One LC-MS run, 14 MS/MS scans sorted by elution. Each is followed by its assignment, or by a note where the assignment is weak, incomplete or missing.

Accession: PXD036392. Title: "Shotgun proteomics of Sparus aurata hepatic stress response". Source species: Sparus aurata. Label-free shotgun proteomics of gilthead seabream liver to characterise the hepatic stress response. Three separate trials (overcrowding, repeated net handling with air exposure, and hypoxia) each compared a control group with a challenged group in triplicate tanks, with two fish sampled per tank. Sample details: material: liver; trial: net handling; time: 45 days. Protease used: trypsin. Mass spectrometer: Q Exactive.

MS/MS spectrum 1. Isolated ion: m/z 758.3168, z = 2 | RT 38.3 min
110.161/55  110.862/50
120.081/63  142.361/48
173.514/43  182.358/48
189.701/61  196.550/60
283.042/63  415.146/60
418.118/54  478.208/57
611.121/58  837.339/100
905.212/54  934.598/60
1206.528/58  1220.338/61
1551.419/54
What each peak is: 478.208 is y4; 837.339 is y7 +EET; 415.146 is b4-H2O; 120.081 is imm. F
Sequences that fit: {"ETSDFVEETC[Carbamidomethyl]GNK": "tentative"}
Precursor neutral mass: 1514.619 Da

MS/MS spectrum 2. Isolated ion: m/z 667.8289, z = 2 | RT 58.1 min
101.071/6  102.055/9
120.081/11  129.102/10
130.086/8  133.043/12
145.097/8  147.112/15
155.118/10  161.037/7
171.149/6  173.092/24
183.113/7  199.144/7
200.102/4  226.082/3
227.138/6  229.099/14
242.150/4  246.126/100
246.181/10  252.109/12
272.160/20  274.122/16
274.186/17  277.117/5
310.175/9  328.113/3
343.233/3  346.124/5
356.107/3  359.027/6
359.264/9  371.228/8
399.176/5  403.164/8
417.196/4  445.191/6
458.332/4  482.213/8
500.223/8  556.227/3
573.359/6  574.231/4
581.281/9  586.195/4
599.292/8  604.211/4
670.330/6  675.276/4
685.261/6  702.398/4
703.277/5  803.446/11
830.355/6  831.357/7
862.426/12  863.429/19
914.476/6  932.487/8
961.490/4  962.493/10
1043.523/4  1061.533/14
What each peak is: 147.112 is y1 +K; 246.181 is y2 +V; 359.264 is y3 +I; 458.332 is y4 +V; 573.359 is y5 +D; 702.398 is y6 +E; 803.446 is y7 +T; 932.487 is y8 +E; 1061.533 is y9 +E; 274.122 is b2 +C[Carbamidomethyl]L; 403.164 is b3 +E; 129.102 is y1-H2O; 130.086 is y1-NH3; 914.476 is y8-H2O; 1043.523 is y9-H2O; 133.043 is a1; 246.126 is a2; 328.113 is internal TED-H2O; 346.124 is internal TED; 445.191 is internal TEDV; 102.055 is imm. E
Sequences that fit: {"C[Carbamidomethyl]LEETEDVIVK": "firm"}
Bonds covered: 9 of 10
Protein match: 4-aminobutyrate aminotransferase, mitochondrial (ABAT, A0A671UYV3)
Precursor neutral mass: 1333.643 Da
Likely interfering peptide: TAVVVGTVTDDVR, 2+, precursor 666.36. Ions: 173.092 is b2; 272.160 is b3; 274.186 is y2; 371.228 is b4; 862.426 is y8; 961.490 is y9

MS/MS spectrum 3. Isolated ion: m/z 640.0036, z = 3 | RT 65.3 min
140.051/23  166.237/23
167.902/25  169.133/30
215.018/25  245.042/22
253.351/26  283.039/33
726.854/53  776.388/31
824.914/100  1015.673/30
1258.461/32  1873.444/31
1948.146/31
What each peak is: 726.854 is y12(2+); 776.388 is y13(2+) +V; 824.914 is y14(2+) +P
Sequences that fit: {"LGVPVC[Carbamidomethyl]DVDVGRHPELR": "tentative"}
Precursor neutral mass: 1916.989 Da

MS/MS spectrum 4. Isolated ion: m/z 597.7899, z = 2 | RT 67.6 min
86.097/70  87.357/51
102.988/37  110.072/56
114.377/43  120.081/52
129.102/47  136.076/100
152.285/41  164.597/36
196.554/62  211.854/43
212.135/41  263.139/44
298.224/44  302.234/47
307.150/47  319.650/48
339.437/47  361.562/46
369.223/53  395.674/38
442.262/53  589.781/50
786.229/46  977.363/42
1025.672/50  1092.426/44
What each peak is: 369.223 is y3 +PPR; 263.139 is b2 +VY; 120.081 is imm. F; 136.076 is imm. Y
Sequences that fit: {"VYNMGFNPPR": "tentative"}
Precursor neutral mass: 1193.565 Da

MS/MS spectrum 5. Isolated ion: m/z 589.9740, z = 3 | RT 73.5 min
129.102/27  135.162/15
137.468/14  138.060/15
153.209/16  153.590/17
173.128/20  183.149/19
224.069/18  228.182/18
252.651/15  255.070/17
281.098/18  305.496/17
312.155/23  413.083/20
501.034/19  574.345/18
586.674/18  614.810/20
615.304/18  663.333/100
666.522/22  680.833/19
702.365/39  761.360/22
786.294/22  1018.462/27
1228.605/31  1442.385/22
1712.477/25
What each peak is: 702.365 is y6; 1018.462 is y9 +NSD; 1228.605 is y11 +PI; 614.810 is y11(2+); 663.333 is y12(2+) +P; 312.155 is b3-H2O; 173.128 is a2
Sequences that fit: {"ISELPPINSDHLGGYR": "good"}
Bonds covered: 4 of 15
Protein match: Solute carrier family 25 member 12 (SLC25A12, A0A671Z375)
Precursor neutral mass: 1766.900 Da

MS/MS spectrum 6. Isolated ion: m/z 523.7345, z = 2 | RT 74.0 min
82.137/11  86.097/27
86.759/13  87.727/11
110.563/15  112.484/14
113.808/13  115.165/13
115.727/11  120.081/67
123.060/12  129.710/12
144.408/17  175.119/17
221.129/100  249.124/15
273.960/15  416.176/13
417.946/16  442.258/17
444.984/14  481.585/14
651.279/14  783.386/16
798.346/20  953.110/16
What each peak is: 175.119 is y1 +R; 651.279 is y5; 798.346 is y6 +F; 249.124 is b2 +TF; 221.129 is a2; 120.081 is imm. F
Sequences that fit: {"TFFSEMER": "good"}
Bonds covered: 3 of 7
Protein match: Proliferation-associated 2G4, b (pa2g4b, A0A671VN43)
Precursor neutral mass: 1045.454 Da

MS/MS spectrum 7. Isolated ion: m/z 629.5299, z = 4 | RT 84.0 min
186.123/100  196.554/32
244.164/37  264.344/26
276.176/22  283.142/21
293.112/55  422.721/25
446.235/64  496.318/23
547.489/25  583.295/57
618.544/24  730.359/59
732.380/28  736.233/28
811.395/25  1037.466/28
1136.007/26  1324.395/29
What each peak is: 446.235 is y4; 583.295 is y5 +H; 730.359 is y6 +F; 1037.466 is y8 +C[Carbamidomethyl]F; 283.142 is y5-H2O(2+); 186.123 is a2
Sequences that fit: {"NVEDGLNKFDGSDSC[Carbamidomethyl]FFHSSPR": "tentative"}
Precursor neutral mass: 2514.090 Da

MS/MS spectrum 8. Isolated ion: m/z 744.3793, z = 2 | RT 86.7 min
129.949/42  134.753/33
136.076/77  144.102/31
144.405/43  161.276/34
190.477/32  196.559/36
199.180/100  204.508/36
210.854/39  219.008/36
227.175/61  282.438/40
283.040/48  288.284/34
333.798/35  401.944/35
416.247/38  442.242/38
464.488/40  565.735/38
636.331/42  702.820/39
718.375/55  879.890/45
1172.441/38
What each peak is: 636.331 is y5; 227.175 is b2 +LL; 199.180 is a2; 136.076 is imm. Y
Sequences that fit: {"LLYNGQYFENVK": "tentative"}
Precursor neutral mass: 1486.744 Da

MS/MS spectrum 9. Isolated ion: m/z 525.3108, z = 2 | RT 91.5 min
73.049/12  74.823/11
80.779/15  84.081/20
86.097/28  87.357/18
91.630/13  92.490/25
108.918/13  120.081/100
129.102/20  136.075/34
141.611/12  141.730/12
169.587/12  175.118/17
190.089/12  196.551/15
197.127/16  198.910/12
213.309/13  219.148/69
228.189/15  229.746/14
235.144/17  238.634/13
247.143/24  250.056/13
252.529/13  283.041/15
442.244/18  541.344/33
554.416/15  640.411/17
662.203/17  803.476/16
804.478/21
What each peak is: 175.118 is y1 +R; 541.344 is y5; 640.411 is y6 +V; 803.476 is y7 +Y; 247.143 is b2 +FV; 219.148 is a2; 86.097 is imm. L/I; 120.081 is imm. F; 136.075 is imm. Y
Sequences that fit: {"FVYVLVGPR": "firm"}
Bonds covered: 4 of 8
Protein match: Anion exchange protein (SLC4A1, A0A671YMR7)
Precursor neutral mass: 1048.607 Da

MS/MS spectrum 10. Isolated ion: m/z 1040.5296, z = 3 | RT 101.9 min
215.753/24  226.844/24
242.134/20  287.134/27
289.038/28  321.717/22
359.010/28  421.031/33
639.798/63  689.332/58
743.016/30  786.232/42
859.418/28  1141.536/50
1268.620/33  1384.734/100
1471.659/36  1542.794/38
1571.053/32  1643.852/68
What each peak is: 1384.734 is y13; 1542.794 is y15 +GT; 1643.852 is y16 +T; 1141.536 is b11; 639.798 is b12(2+) +H; 689.332 is b13(2+) +V; 859.418 is b17-H2O(2+); 287.134 is internal TAN
Sequences that fit: {"GAVDEC[Carbamidomethyl]KPANVHVVTGTPEETANILAGLEK": "tentative"}
Precursor neutral mass: 3118.567 Da

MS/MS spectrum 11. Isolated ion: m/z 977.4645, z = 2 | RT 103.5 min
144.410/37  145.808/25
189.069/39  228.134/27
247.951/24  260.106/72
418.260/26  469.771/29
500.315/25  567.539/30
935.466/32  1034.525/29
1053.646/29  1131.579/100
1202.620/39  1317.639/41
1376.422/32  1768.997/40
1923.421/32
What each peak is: 935.466 is y11; 1034.525 is y12 +V; 1131.579 is y13 +P; 1202.620 is y14 +A; 1317.639 is y15 +D; 189.069 is b2 +MG; 260.106 is b3 +A; 228.134 is internal GAV
Sequences that fit: {"MGAVFMDAPVSGGVGAASMAK": "good"}
Bonds covered: 7 of 20
Protein match: 3-hydroxyisobutyrate dehydrogenase (hibadha, A0A671Y5D6)
Precursor neutral mass: 1952.914 Da

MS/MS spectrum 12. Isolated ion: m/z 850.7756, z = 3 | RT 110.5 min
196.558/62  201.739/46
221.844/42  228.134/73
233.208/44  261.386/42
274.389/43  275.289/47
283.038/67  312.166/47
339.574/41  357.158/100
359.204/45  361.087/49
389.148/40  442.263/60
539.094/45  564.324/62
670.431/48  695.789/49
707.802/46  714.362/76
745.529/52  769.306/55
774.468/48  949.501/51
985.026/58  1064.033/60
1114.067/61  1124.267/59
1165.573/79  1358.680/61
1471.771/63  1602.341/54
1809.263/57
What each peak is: 564.324 is y4; 1358.680 is y11; 1471.771 is y12 +I; 1064.033 is y18(2+); 228.134 is b2 +IN; 357.158 is internal PVC[Carbamidomethyl]
Sequences that fit: {"INPVC[Carbamidomethyl]PADLVIDHSIQVDFNRK": "tentative"}
Precursor neutral mass: 2549.305 Da

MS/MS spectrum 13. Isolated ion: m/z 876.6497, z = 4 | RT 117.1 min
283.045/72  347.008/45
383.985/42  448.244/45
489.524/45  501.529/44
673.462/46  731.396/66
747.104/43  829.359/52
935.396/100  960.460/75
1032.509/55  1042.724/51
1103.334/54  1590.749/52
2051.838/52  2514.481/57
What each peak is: 448.244 is y4; 731.396 is y7 +PSV; 960.460 is y9 +DN; 1590.749 is y28(2+); 829.359 is b13(2+); 935.396 is b15(2+) +PD
Sequences that fit: {"YC[Carbamidomethyl]C[Carbamidomethyl]EHLLEHITSNPDFQSALQDNPSVDSVK": "tentative"}
Precursor neutral mass: 3502.570 Da

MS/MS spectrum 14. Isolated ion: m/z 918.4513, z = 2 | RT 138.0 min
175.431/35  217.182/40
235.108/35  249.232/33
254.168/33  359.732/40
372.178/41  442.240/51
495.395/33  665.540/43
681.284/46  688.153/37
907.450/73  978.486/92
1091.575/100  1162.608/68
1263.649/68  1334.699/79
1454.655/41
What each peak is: 681.284 is y5; 907.450 is y7 +LL; 978.486 is y8 +A; 1091.575 is y9 +L; 1162.608 is y10 +A; 1263.649 is y11 +T; 1334.699 is y12 +A
Sequences that fit: {"VGQGC[Carbamidomethyl]ATALALLFDEDR": "good"}
Bonds covered: 7 of 16
Protein match: PrdX deacylase domain-containing protein 1 (LOC115596074, A0A671YJI3)
Precursor neutral mass: 1834.888 Da